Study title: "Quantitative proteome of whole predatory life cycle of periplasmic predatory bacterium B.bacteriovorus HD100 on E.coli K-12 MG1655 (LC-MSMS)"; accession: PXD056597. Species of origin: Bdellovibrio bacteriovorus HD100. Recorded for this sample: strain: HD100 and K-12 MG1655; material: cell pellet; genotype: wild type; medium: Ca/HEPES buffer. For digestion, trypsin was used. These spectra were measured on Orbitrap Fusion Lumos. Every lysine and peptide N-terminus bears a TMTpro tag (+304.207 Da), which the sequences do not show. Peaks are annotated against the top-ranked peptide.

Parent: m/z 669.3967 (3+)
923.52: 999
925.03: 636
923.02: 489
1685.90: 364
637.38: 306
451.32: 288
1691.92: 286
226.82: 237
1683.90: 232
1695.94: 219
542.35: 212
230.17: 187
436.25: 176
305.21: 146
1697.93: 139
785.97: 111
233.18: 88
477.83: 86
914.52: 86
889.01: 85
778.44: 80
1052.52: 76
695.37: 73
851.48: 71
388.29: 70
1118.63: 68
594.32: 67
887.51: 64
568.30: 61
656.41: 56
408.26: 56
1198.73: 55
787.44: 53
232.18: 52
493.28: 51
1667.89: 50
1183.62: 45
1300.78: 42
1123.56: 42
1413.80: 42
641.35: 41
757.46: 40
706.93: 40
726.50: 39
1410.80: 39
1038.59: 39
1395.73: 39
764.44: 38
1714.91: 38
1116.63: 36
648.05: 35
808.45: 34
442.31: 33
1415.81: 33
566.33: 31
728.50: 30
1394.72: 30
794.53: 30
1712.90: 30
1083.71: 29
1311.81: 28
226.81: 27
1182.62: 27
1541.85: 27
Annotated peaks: y1 at 451.32, y2++ at 442.31, y3++ at 477.83, y4 at 1083.71, y4++ at 542.35, y5 at 1198.73, y6 at 1311.81, y6++ at 656.41, y7++ at 706.93, y8++ at 757.46, y9++ at 785.97, b1 at 436.25, b2 at 493.28, b3 at 594.32, b4 at 695.37, b5 at 808.45, b7 at 1052.52, b8 at 1123.56, b9++ at 778.44, a1 at 408.26, a3 at 566.33, whole tag at 305.21
Proposed peptide: MGTTLDEAKK
Probability: 99%
Close rivals: none in contention
Molecular formula: C69[13C]21H155N15[15N]6O26S | Theoretical neutral mass: 2005.1699 Da | Matched intensity: 25% | Backbone bonds with an ion: 9 of 9 | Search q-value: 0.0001 | Protein match: Inosine-5'-monophosphate dehydrogenase (guaB, Q6MLD1) | Species: Bdellovibrio bacteriovorus | Observed mass: 2005.168 Da | Order taken from the database: none